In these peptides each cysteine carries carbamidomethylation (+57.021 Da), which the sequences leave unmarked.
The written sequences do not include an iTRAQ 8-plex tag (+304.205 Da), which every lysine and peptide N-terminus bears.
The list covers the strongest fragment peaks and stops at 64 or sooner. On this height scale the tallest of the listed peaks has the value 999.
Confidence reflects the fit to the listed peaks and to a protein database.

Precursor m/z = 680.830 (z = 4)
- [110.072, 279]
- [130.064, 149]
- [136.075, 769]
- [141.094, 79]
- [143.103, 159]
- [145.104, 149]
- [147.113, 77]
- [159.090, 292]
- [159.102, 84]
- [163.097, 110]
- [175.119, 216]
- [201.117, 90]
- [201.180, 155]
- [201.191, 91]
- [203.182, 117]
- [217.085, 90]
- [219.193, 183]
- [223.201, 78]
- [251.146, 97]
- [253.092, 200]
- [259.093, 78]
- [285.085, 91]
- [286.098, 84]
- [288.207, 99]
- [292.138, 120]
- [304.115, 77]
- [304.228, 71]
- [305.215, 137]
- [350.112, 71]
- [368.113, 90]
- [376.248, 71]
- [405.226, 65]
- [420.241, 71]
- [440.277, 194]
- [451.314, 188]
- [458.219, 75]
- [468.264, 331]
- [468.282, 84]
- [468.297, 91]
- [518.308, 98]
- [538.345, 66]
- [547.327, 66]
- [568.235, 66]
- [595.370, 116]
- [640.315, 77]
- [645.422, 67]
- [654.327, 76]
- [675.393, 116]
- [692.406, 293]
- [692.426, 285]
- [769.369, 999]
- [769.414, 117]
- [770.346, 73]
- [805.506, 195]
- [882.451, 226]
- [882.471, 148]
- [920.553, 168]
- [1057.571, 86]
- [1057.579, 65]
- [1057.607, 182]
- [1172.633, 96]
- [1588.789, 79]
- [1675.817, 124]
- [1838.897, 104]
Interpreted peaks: 175.119 y1 +R | 288.207 y2 +L | 538.345 y4 +HL | 595.370 y5 +G | 692.426 y6 +P | 805.506 y7 +L | 1057.579 y9 +HD | 1172.633 y10 +D | 1588.789 y14 | 1675.817 y15 +S | 1838.897 y16 +Y | 468.282 b1 +Y | 769.369 b3 +WD | 882.471 b4 +L | 675.393 y6-NH3 | 440.277 a1 | 253.092 int DH | 292.138 int PGH | 304.115 int SSE | 405.226 int LPGH | 518.308 int PGHLL | 110.072 imm H | 136.075 imm Y | 159.090 imm W | 305.215 intact tag
Peptide: YWDLYSSESLDHDLPGHLLR
Estimated probability: 99%
Other contenders: none found
Formula: C117[13C]7H182N31[15N]O37; Calculated monoisotopic mass: 2719.3549 Da; Explained intensity: 53%; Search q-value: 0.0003

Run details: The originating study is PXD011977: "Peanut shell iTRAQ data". Origin (species): Arachis hypogaea. Conditions of this sample: run type: fraction series; material: shell; extract: high-pH reversed-phase peptide fraction; itraq channels: mixed treatment conditions. Proteins were cut into peptides with trypsin. What were the spectra measured on? TripleTOF 5600.